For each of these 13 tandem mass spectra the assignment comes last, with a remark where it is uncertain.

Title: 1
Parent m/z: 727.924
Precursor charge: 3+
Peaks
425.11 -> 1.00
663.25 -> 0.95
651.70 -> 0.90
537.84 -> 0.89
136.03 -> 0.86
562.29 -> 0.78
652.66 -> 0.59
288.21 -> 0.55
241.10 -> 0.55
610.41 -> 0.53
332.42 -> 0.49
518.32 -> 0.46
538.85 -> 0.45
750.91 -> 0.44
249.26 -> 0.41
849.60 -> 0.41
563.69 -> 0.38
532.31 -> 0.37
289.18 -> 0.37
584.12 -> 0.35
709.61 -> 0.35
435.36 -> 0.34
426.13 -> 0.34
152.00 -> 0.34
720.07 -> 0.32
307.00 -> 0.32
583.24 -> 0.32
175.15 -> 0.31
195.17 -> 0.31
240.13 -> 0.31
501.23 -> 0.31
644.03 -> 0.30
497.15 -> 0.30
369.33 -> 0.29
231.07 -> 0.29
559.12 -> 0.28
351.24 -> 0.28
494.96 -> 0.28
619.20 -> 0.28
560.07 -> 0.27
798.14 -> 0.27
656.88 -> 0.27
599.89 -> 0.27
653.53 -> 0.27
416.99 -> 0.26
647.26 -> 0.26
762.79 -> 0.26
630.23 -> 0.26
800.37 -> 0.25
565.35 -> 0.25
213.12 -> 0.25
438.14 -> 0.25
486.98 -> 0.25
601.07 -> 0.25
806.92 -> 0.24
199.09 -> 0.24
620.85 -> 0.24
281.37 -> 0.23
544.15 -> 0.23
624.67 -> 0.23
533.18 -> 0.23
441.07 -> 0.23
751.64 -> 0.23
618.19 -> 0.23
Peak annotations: none
First choice: no confident match
Measured neutral mass: 2180.750 Da

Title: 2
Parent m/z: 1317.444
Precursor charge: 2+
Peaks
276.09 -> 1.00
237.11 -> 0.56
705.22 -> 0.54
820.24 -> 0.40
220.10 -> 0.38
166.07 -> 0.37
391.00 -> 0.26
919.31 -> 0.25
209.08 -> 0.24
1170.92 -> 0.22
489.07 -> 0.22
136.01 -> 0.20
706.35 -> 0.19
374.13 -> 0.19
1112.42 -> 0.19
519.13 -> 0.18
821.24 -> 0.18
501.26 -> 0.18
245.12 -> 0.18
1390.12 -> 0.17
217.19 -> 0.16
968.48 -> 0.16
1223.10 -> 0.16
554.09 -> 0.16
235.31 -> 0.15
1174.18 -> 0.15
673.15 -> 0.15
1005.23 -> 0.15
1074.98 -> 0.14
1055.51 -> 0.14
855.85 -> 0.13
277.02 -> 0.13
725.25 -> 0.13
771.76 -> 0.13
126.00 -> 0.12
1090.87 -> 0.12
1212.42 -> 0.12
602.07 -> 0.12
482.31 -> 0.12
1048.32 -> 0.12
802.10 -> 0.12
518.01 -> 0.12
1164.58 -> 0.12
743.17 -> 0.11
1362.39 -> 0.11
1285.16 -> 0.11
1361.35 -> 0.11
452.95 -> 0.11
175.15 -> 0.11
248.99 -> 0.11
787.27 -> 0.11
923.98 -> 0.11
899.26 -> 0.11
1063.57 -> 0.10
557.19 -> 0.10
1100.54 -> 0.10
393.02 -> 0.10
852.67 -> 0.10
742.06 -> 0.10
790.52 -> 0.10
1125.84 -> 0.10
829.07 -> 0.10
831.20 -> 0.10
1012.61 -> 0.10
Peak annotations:
- 175.15: y1
- 276.09: y2
- 391.00: y3
- 519.13: y4
- 705.22: y5
- 820.24: y6
- 919.31: y7
- 1048.32: y8
- 237.11: b2
- 725.25: b6
- 1174.18: b9
- 209.08: a2
- 706.35: y5 13C
- 821.24: y6 13C
First choice: VHPFEDS[+79.9663]DS[+79.9663]S[+79.9663]EDEVDWQDTR via the M+1 peak
Probability correct: 99%
Backbone bonds with an ion: 11 of 19; From protein: Serine/threonine-protein kinase RIO3 (Riok3, Q9DBU3); Measured neutral mass: 2632.873 Da (M+1 peak); Residues whose order the peaks leave open: V1-H2, P3-D6, S7-S9, S10-D12

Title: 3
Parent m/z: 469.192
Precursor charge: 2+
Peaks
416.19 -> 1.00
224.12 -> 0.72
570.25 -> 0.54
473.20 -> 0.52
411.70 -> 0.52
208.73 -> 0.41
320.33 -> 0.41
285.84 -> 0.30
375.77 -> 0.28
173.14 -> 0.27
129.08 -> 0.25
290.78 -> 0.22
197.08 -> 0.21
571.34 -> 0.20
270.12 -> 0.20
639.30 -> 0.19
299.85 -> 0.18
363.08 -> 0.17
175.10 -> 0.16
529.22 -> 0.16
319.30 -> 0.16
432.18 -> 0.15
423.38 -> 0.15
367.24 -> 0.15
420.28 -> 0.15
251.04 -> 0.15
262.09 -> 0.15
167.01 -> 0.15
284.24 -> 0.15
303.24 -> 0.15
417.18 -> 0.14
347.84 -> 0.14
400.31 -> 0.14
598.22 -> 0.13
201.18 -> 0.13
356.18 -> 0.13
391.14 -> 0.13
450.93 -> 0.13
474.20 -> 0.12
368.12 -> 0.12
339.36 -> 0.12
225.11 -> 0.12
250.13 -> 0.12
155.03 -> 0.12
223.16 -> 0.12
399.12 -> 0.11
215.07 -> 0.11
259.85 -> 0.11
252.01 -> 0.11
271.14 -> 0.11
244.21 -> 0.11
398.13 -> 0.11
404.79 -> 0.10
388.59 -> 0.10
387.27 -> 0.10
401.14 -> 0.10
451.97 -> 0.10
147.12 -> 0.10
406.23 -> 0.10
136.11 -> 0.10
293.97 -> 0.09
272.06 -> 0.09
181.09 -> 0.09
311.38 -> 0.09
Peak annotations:
- 175.10: y1
- 262.09: y2
- 416.19: y4
- 208.73: y4^2+
- 473.20: y5
- 570.25: y6
- 639.30: y7-98
- 320.33: y7-98^2+
- 270.12: b3-98
- 173.14: a2
- 420.28: p-98^2+
- 417.18: y4 13C
- 474.20: y5 13C
- 571.34: y6 13C
First choice: AES[+79.9663]PGPGSR
Probability correct: 99%
Backbone bonds with an ion: 5 of 8; From protein: E3 ubiquitin-protein ligase MYCBP2 (Mycbp2, Q7TPH6); Measured neutral mass: 936.369 Da; Residues whose order the peaks leave open: A1-S3, P6-G7

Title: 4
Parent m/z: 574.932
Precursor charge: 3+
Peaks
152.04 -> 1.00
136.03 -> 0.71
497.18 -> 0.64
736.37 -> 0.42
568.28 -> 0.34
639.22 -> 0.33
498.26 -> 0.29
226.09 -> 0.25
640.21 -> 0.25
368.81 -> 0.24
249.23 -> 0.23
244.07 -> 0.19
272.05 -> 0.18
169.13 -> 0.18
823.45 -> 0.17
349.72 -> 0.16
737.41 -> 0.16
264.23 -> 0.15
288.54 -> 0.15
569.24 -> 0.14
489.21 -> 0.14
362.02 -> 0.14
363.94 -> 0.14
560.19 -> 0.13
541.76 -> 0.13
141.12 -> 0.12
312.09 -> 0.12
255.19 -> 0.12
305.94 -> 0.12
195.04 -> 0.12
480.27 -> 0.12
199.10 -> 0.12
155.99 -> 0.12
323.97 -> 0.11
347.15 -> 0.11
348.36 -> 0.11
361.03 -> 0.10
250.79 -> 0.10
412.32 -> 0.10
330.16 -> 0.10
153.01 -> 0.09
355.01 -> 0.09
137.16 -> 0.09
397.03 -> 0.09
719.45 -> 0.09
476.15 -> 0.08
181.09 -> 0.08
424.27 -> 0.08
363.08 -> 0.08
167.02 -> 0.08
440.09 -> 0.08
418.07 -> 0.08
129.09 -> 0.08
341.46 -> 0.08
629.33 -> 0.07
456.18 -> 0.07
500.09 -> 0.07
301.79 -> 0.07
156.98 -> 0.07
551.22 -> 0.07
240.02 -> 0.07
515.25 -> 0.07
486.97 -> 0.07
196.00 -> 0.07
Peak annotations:
- 272.05: y2
- 497.18: y4
- 249.23: y4^2+
- 568.28: y5
- 639.22: y6
- 736.37: y7
- 368.81: y7^2+
- 823.45: y8
- 412.32: y8^2+
- 244.07: b2
- 226.09: b2-18
- 569.24: y5 13C
- 737.41: y7 13C
First choice: ENPPS[+79.9663]PPTSPAAPQPR
Probability correct: 95%
Backbone bonds with an ion: 7 of 15; From protein: Swi5-dependent recombination DNA repair protein 1 homolog (Sfr1, Q8BP27); Measured neutral mass: 1721.774 Da; Residues whose order the peaks leave open: E1-N2, P3-T8, P13-Q14, P15-R16

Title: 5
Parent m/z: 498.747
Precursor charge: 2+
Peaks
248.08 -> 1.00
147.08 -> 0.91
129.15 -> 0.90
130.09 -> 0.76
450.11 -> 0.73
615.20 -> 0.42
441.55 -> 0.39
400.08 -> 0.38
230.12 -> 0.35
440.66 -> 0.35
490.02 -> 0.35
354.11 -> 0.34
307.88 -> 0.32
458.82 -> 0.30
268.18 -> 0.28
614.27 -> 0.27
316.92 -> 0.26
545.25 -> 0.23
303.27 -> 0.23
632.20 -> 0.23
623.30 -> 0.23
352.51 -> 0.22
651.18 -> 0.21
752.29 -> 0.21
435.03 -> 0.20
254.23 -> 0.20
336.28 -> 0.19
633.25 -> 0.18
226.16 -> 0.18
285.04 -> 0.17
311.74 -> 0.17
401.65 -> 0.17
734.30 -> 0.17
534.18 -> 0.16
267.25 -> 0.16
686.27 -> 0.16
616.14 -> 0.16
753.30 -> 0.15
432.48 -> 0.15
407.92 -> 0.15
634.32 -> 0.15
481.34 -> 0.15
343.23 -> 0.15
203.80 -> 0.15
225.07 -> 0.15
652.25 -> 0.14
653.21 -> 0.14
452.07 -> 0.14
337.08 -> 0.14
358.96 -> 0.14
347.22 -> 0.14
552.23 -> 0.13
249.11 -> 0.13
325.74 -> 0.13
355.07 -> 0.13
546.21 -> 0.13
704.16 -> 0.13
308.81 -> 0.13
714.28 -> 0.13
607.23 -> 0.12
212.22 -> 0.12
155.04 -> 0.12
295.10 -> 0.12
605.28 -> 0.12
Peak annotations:
- 147.08: y1
- 248.08: y2
- 347.22: y3
- 545.25: y5
- 285.04: b2
- 452.07: b3
- 129.15: y1-18
- 614.27: y6-98
- 307.88: y6-98^2+
- 267.25: b2-18
- 268.18: b2-17
- 354.11: b3-98
- 435.03: b3-17
- 552.23: b5-98
- 632.20: b5-18
- 651.18: b6-98
- 752.29: b7-98
- 450.11: p-98^2+
- 490.02: p-18^2+
First choice: QRS[+79.9663]PTVTK
Probability correct: 95%
Backbone bonds with an ion: 5 of 7; From protein: Serine/arginine repetitive matrix protein 1 (Srrm1, Q52KI8); Measured neutral mass: 995.479 Da; Residues whose order the peaks leave open: Q1-R2, P4-T5

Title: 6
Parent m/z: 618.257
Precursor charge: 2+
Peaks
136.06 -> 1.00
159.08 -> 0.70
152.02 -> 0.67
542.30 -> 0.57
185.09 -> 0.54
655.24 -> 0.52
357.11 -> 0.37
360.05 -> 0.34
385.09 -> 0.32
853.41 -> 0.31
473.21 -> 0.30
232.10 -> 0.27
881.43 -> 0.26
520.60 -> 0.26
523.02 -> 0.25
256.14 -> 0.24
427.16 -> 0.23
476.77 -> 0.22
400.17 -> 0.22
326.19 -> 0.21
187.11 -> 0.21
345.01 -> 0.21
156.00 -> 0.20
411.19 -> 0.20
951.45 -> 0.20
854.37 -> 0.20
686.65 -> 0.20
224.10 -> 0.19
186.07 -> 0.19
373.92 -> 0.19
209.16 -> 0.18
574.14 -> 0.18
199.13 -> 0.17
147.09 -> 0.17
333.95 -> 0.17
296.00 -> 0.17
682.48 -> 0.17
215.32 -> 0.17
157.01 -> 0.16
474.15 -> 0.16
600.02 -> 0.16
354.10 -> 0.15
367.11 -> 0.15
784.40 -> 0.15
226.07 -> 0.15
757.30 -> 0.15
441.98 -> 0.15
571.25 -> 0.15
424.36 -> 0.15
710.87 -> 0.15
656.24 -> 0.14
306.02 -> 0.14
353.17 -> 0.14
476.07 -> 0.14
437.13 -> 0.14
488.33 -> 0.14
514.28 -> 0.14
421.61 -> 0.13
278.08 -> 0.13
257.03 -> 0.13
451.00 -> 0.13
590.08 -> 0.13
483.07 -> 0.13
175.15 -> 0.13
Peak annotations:
- 175.15: y1
- 232.10: y2
- 360.05: y3
- 473.21: y4
- 187.11: b2
- 354.10: b3
- 483.07: b4
- 542.30: y5-98
- 655.24: y6-98
- 784.40: y7-98
- 951.45: y8-98
- 256.14: b3-98
- 385.09: b4-98
- 159.08: a2
- 326.19: a3
- 656.24: y6-98 13C
First choice: SVS[+79.9663]ELS[+79.9663]LQGR
Probability correct: 95%
Backbone bonds with an ion: 7 of 9; From protein: Ras-interacting protein 1 (Rasip1, Q3U0S6); Measured neutral mass: 1234.499 Da; Residues whose order the peaks leave open: S1-V2, L5-S6

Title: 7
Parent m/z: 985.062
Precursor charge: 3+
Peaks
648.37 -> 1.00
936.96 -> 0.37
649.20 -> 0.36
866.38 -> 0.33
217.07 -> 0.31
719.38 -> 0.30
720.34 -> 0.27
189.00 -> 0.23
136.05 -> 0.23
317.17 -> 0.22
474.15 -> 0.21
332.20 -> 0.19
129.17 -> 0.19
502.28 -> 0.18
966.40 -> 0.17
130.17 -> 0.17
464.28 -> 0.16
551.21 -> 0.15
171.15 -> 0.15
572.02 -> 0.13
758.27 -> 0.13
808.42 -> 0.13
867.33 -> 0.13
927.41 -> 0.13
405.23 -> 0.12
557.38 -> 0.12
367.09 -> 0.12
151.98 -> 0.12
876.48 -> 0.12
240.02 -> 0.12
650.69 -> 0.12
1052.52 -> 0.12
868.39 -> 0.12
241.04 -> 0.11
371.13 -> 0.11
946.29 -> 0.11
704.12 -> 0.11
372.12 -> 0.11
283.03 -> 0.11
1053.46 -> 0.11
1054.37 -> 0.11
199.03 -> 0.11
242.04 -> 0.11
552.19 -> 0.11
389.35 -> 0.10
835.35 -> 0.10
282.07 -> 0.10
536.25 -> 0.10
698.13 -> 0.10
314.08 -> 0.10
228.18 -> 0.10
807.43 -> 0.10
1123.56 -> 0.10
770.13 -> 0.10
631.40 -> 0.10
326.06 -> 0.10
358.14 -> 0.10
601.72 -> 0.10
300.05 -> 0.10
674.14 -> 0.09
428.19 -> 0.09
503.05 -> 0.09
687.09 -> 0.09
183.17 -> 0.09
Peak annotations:
- 317.17: y3
- 464.28: y4
- 551.21: y5
- 648.37: y6
- 719.38: y7
- 866.38: y8
- 1052.52: y10
- 1123.56: y11
- 217.07: b2
- 332.20: b3
- 199.03: b2-18
- 314.08: b3-18
- 358.14: b7-98^2+
- 189.00: a2
- 649.20: y6 13C
- 867.33: y8 13C
First choice: SEDDS[+79.9663]AKFDS[+79.9663]NEEDTASVFAPSFGLK
Probability correct: 55%
Other possibilities: SEDDS[+79.9663]AKFDSNEEDT[+79.9663]ASVFAPSFGLK (25%); SEDDSAKFDS[+79.9663]NEEDT[+79.9663]ASVFAPSFGLK (10%)
From protein: DNA topoisomerase 2-beta (Top2b, Q64511); Measured neutral mass: 2952.164 Da

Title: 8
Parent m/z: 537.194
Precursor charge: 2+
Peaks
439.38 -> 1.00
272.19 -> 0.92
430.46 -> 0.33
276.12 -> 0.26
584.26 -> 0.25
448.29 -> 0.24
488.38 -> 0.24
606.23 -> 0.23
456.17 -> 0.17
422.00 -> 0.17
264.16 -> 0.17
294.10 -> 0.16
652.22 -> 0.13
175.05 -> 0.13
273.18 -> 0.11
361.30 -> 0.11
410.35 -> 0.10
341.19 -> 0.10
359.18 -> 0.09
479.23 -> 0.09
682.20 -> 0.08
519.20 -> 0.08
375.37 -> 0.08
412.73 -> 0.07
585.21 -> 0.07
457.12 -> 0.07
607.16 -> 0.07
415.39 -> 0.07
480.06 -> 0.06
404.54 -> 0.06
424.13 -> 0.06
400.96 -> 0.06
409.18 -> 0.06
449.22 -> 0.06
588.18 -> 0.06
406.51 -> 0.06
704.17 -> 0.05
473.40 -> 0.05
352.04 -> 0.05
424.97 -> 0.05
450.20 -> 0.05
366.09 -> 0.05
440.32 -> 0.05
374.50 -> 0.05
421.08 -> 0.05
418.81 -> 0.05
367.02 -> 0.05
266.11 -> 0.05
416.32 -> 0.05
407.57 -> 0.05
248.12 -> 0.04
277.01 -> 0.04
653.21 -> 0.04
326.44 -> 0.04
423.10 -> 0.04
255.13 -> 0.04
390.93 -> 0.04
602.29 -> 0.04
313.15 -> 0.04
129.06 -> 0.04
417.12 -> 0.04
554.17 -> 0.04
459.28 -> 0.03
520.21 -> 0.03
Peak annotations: none
First choice: unidentified
Measured neutral mass: 1072.373 Da

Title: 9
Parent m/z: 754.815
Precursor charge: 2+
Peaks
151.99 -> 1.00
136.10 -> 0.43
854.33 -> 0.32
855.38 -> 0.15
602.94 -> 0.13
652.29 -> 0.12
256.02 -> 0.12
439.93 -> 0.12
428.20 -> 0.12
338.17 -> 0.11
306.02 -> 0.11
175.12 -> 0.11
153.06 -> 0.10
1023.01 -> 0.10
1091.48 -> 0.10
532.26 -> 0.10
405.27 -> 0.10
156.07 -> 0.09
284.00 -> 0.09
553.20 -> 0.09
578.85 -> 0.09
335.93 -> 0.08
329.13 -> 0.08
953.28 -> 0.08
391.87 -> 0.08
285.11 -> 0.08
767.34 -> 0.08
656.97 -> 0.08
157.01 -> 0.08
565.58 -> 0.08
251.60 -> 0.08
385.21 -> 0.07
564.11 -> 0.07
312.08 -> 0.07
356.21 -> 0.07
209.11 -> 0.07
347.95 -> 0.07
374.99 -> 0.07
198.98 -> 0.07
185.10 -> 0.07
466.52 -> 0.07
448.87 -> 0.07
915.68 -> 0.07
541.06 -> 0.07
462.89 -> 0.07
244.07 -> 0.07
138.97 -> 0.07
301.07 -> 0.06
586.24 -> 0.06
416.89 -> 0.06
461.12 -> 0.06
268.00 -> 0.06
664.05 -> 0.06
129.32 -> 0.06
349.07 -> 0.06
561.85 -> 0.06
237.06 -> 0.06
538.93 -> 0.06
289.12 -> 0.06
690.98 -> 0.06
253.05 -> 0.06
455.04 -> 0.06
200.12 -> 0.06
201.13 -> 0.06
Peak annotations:
- 175.12: y1
- 338.17: y2
- 553.20: y4
- 652.29: y5
- 767.34: y6
- 854.33: y7
- 953.28: y8
- 185.10: b2-98
- 284.00: b3-98
- 136.10: imm. Y
- 855.38: y7 13C
First choice: DS[+79.9663]VSSVSDVSQYR
Probability correct: 45%
Other possibilities: DSVS[+79.9663]SVSDVSQYR (30%); DSVSS[+79.9663]VSDVSQYR (20%)
From protein: Epidermal growth factor receptor kinase substrate 8 (Eps8, Q08509); Measured neutral mass: 1507.615 Da

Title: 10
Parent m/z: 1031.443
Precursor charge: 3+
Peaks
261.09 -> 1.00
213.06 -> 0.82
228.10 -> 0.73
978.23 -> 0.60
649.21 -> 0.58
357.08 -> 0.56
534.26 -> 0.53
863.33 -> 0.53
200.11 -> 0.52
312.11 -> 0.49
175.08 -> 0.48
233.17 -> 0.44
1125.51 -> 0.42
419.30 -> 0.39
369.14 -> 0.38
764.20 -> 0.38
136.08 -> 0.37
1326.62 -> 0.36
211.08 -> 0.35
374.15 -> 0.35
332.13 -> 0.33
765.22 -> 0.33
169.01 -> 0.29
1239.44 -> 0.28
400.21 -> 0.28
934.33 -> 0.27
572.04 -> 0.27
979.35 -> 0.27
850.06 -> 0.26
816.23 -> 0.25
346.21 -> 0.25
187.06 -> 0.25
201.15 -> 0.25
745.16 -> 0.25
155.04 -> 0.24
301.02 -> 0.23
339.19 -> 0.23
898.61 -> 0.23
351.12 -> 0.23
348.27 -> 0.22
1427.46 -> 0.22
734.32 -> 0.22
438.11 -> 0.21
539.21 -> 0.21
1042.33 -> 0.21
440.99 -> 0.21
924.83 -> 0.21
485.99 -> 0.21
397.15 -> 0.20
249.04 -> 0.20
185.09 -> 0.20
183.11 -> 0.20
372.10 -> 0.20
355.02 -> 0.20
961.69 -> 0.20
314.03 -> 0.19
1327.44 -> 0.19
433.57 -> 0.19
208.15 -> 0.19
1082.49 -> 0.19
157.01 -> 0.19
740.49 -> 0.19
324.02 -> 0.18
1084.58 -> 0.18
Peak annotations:
- 175.08: y1
- 419.30: y3
- 534.26: y4
- 649.21: y5
- 764.20: y6
- 863.33: y7
- 978.23: y8
- 1125.51: y9
- 1239.44: y10
- 1326.62: y11
- 1427.46: y12
- 228.10: b2
- 357.08: b3
- 157.01: y1-18
- 211.08: b2-17
- 339.19: b3-18
- 200.11: a2
- 400.21: a4
- 1084.58: a10
- 898.61: b8 or y16-98^2+
- 136.08: imm. Y
- 979.35: y8 13C
- 1327.44: y11 13C
First choice: NLEAPYIPDVSS[+79.9663]PSDTSNFDVDDDMLR
Probability correct: 55%
Other possibilities: NLEAPYIPDVS[+79.9663]SPSDTSNFDVDDDMLR (20%); NLEAPYIPDVSSPS[+79.9663]DTSNFDVDDDMLR (20%)
From protein: Serine/threonine-protein kinase MRCK beta (Cdc42bpb, Q7TT50); Measured neutral mass: 3091.307 Da

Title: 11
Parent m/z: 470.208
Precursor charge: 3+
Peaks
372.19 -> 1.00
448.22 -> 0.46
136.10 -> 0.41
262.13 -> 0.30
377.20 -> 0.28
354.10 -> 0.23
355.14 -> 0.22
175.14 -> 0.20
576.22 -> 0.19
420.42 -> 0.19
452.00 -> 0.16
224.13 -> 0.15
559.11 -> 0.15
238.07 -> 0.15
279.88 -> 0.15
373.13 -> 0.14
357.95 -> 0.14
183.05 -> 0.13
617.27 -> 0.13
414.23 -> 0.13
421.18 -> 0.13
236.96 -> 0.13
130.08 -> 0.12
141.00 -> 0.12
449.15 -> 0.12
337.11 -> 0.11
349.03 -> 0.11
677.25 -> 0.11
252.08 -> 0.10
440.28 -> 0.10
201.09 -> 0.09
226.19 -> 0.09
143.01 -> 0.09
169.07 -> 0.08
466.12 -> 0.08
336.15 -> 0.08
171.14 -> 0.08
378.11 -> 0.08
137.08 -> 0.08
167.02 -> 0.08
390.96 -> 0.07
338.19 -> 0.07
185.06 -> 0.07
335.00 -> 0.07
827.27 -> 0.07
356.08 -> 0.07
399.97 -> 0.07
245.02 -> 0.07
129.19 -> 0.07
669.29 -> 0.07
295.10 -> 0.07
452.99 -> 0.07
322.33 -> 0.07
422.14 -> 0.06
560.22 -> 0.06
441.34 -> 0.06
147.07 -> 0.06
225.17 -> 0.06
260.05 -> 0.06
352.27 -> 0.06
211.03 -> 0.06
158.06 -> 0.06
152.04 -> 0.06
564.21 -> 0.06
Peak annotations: none
First choice: not identified
Measured neutral mass: 1407.602 Da

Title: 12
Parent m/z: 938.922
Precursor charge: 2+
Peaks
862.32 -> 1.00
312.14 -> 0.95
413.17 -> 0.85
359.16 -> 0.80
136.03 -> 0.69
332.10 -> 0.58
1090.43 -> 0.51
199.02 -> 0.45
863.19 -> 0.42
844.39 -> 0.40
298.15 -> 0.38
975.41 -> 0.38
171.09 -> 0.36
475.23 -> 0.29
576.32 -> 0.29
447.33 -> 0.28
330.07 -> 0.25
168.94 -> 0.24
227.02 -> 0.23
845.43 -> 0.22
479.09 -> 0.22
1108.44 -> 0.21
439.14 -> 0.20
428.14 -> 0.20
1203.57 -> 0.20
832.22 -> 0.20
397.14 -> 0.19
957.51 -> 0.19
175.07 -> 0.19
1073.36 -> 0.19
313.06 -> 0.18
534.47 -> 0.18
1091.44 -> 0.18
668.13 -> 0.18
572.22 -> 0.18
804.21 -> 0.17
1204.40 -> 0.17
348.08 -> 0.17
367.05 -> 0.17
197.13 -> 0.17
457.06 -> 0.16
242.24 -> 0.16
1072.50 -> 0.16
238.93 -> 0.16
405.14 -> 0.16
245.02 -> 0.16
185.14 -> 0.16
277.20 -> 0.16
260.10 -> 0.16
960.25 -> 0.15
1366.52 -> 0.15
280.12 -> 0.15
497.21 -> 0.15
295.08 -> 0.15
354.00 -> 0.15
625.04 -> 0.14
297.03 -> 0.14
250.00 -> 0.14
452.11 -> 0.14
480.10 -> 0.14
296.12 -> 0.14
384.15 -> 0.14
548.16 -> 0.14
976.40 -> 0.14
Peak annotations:
- 175.07: y1
- 359.16: y3
- 960.25: y8
- 1073.36: y9
- 199.02: b2
- 298.15: b3
- 413.17: b4
- 576.32: b5
- 804.21: b7
- 428.14: y4-98
- 862.32: y8-98
- 975.41: y9-98
- 1090.43: y10-98
- 1203.57: y11-98
- 280.12: b3-18
- 171.09: a2
- 548.16: a5
- 136.03: imm. Y
- 863.19: y8-98 13C
- 976.40: y9-98 13C
- 1091.44: y10-98 13C
- 1204.40: y11-98 13C
First choice: TPVDYIDLPYSSS[+79.9663]PSR
Probability correct: 85%
Other possibilities: TPVDYIDLPYSS[+79.9663]SPSR (10%)
Backbone bonds with an ion: 8 of 15; From protein: Sorbin and SH3 domain-containing protein 1 (Sorbs1, Q62417); Measured neutral mass: 1875.829 Da; Residues whose order the peaks leave open: T1-P2, I6-D7, P9-S13, P14-S15

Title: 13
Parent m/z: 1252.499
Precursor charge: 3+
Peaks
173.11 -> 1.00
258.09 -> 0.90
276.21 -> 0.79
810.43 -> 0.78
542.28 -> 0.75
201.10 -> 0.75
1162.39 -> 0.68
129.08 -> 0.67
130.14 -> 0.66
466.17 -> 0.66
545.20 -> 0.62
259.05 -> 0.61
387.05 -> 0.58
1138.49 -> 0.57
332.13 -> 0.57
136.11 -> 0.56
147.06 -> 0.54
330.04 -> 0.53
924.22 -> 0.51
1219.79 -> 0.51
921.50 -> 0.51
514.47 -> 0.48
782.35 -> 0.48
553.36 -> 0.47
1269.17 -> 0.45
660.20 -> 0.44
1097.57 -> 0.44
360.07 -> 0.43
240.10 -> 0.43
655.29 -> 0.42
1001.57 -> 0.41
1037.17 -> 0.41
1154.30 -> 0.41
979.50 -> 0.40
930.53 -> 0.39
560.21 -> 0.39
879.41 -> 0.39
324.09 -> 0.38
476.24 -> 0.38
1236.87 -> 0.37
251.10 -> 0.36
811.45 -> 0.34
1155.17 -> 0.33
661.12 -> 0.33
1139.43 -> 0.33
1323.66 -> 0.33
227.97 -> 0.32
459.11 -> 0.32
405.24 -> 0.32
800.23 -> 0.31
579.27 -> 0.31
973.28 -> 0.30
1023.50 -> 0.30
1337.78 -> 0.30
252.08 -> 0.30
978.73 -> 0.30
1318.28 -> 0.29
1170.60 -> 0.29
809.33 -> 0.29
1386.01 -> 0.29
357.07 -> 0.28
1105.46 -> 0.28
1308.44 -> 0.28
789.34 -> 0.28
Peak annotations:
- 147.06: y1
- 276.21: y2
- 405.24: y3
- 476.24: y4
- 201.10: b2
- 330.04: b3
- 459.11: b4
- 560.21: b5
- 810.43: b7
- 1023.50: b9
- 1138.49: b10
- 809.33: b20^3+
- 129.08: y1-18
- 545.20: y5-98
- 660.20: y6-98
- 789.34: y7-98
- 978.73: y17-98^2+
- 1386.01: b24-98^2+
- 173.11: a2
- 973.28: b16^2+ or y9-98
- 1219.79: p-98^3+
- 811.45: b7 13C
- 1139.43: b10 13C
First choice: SLEETLHNVDLS[+79.9663]S[+79.9663]DDELPRDEEALEDS[+79.9663]AEEK via the M+1 peak
Probability correct: 99%
Backbone bonds with an ion: 12 of 30; From protein: Caveolae-associated protein 2 (Cavin2, Q63918); Measured neutral mass: 3754.475 Da (M+1 peak); Residues whose order the peaks leave open: S1-L2, L6-H7, N8-V9, L11-D20, E21-S27

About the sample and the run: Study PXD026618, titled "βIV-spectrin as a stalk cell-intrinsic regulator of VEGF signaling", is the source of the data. This one is from Mus musculus. MS instrument: Orbitrap Fusion Lumos. Low-resolution MS/MS; allow 0.5 m/z on fragment masses.